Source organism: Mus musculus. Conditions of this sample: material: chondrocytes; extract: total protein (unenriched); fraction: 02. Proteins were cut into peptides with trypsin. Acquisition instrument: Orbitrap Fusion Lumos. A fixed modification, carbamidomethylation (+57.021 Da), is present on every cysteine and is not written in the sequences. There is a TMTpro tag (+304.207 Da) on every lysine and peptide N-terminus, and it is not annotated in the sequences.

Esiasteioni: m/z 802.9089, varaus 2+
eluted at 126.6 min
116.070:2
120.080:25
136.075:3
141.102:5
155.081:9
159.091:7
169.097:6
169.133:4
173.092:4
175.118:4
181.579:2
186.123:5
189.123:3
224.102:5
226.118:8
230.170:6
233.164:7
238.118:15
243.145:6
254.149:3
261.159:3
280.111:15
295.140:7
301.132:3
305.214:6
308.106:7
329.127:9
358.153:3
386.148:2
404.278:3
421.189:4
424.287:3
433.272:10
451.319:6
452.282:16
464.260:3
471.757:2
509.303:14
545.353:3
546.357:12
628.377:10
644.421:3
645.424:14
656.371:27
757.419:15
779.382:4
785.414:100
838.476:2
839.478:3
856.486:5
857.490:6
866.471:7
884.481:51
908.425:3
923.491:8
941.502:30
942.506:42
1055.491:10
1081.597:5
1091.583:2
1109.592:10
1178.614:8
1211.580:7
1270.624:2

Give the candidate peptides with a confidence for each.
FGFEVGPACFLG (secure, 99%)

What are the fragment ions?
b(4): 785.41
b(5): 884.48
b(6): 941.50
b(3): 656.37
immonium F: 120.08
b(1): 452.28
CF-CO internal: 280.11
a(4): 757.42
b(2): 509.30
a(3): 628.38
b(8): 1109.59
GP internal: 155.08
PAC internal: 329.13
b(6)-H2O: 923.49
GPA internal: 226.12
b(5)-H2O: 866.47
FL-CO internal: 233.16
CF internal: 308.11
PA internal: 169.10
cleaved tag: 305.21
a(8): 1081.60
a(5): 856.49
PA-CO internal: 141.10
CFL internal: 421.19
a(1): 424.29
FL internal: 261.16
VGP internal: 254.15
y(2): 189.12
b(8)-H2O: 1091.58
GPAC internal: 386.15
Likely also present: QIVWNGPVGVFEWEAFAR, 3+, precursor 803.76. Ions: y(1) 175.12, y(4) 464.26, b(2) 546.36, b(3) 645.42, y(6) 779.38, y(7) 908.43, y(8) 1055.49, y(10) 1211.58